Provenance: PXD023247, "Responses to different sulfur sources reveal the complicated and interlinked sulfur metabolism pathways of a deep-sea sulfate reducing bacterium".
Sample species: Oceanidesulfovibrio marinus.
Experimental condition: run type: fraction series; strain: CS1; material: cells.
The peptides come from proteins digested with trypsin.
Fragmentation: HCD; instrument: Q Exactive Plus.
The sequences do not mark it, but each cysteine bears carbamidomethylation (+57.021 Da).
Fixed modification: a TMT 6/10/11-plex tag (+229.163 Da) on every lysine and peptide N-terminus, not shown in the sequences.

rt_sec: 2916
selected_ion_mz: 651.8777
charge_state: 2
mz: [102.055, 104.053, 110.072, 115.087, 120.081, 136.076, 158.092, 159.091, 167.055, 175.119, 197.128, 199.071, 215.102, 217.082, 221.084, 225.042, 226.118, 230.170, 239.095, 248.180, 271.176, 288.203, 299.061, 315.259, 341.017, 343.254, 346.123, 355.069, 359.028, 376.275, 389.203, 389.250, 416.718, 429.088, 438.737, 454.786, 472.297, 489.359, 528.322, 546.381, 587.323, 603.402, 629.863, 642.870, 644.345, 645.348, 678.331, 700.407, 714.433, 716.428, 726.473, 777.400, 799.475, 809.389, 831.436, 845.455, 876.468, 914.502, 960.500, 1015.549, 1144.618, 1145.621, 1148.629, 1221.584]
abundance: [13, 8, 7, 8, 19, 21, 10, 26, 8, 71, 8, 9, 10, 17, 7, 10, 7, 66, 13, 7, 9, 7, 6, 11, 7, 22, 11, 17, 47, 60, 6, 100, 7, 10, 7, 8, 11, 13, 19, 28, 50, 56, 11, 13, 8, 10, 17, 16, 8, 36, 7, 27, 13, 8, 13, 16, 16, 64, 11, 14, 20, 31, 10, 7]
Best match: LEDLVDTLR
Confidence in the match: high, 99%
Mods: only the fixed ones; Molecular formula: C54[13C]4H100N13[15N]O19; Calculated monoisotopic mass: 1301.7394 Da; Share of listed intensity explained: 44%; Backbone bonds with an ion: 8 of 8; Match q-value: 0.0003; Residues whose order the peaks leave open: none
Marked peaks:
imm(E): 102.055
y1-NH3: 158.092
y1: 175.119
intact tag: 230.170
y2-NH3: 271.176
y2: 288.203
a1: 315.259
b1: 343.254
y3: 389.250
b2: 472.297
b3: 587.323
precursor-H2O++: 642.870
b4: 700.407
y6: 716.428
b5: 799.475
b6: 914.502
y8: 960.500
b7: 1015.549